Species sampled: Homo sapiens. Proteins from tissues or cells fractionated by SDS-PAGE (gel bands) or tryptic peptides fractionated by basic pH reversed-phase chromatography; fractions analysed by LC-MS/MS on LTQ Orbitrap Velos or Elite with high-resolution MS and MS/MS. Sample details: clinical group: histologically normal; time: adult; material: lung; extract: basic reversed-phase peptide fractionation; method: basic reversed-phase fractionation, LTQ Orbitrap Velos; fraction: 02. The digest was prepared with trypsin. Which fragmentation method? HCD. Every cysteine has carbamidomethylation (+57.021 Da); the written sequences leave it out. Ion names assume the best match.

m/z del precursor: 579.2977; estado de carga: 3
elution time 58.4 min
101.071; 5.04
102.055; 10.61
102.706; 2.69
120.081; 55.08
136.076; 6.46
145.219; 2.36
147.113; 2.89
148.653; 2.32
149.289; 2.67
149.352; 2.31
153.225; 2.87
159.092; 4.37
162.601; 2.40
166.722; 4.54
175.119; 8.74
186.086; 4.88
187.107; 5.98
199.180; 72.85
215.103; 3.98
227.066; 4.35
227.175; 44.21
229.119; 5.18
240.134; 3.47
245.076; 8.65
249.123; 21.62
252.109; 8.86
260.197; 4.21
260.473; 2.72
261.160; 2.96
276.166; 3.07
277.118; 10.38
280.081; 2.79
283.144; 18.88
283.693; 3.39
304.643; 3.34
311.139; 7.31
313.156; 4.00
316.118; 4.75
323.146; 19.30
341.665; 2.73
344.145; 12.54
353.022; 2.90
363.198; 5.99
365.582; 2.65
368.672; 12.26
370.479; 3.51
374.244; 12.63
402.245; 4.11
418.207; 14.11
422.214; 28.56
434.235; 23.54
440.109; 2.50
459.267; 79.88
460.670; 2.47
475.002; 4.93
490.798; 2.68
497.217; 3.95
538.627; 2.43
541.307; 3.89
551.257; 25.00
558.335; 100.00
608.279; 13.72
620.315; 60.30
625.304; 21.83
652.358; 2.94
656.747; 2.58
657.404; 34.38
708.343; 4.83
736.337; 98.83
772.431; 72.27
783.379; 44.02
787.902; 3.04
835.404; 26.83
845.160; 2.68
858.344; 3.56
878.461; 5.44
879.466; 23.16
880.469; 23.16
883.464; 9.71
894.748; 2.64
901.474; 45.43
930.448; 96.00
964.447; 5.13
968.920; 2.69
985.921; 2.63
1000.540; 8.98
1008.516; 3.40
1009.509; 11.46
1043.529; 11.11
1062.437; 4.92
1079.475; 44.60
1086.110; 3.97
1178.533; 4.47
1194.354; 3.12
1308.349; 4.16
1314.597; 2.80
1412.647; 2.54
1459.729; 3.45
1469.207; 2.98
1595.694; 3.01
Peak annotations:
m/z 175.119: y1
m/z 402.245: y3
m/z 459.267: y4
m/z 558.335: y5
m/z 657.404: y6
m/z 772.431: y7
m/z 901.474: y8
m/z 1000.540: y9
m/z 252.109: b2
m/z 323.146: b3
m/z 422.214: b4
m/z 551.257: b5
m/z 608.279: b6
m/z 304.643: b6^2+
m/z 736.337: b7
m/z 368.672: b7^2+
m/z 835.404: b8
m/z 418.207: b8^2+
m/z 964.447: b9
m/z 1079.475: b10
m/z 1178.533: b11
m/z 541.307: y5-NH3
m/z 883.464: y8-H2O
m/z 708.343: a7
m/z 186.086: GQ internal
m/z 187.107: DV-CO internal
m/z 215.103: DV internal
m/z 227.066: ED-H2O internal
m/z 229.119: VE internal
m/z 245.076: ED internal
m/z 344.145: VED internal
m/z 101.071: imm(Q)
m/z 102.055: imm(E)
Leading candidate: [Carbamyl]-AHAVEGQVEDVVGNLR 0.99
Formula: C72H118N24O26
From protein: Laminin subunit beta-3 (LAMB3, Q13751)
Position in protein: 973-988
Precursor neutral mass: 1734.871 Da
Order not fixed by the main ion series: A1-H2, N14-L15